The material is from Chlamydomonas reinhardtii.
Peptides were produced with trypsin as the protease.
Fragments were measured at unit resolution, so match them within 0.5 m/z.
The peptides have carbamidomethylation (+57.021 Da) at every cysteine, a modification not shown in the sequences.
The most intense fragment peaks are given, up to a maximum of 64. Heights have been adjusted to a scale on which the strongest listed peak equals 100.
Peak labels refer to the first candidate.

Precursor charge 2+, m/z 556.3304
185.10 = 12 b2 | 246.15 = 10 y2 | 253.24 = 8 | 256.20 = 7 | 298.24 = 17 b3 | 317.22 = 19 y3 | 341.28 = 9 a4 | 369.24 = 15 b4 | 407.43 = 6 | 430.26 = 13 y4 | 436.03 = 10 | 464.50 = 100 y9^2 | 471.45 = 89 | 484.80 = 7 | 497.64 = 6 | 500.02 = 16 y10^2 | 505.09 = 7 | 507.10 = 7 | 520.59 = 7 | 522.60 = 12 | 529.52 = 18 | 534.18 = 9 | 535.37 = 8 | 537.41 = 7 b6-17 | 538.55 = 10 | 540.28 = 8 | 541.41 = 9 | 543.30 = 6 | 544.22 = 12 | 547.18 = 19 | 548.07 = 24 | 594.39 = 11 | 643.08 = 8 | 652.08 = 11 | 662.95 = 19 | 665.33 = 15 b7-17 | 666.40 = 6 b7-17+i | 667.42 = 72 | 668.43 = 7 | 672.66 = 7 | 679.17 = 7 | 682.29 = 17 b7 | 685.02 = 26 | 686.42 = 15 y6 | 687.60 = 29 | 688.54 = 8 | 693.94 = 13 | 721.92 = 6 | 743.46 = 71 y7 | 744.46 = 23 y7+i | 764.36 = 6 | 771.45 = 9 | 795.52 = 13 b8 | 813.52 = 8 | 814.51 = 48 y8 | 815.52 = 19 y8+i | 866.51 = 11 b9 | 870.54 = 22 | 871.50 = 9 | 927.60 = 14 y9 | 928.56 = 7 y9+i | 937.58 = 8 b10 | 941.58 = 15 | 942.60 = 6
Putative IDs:
#1 IALAGQQLAAR: high, 99%
Chemical formula: C48H86N16O14
Cleavages seen: 9 of 10
Species: Chlamydomonas reinhardtii
Stretches of unproven order: none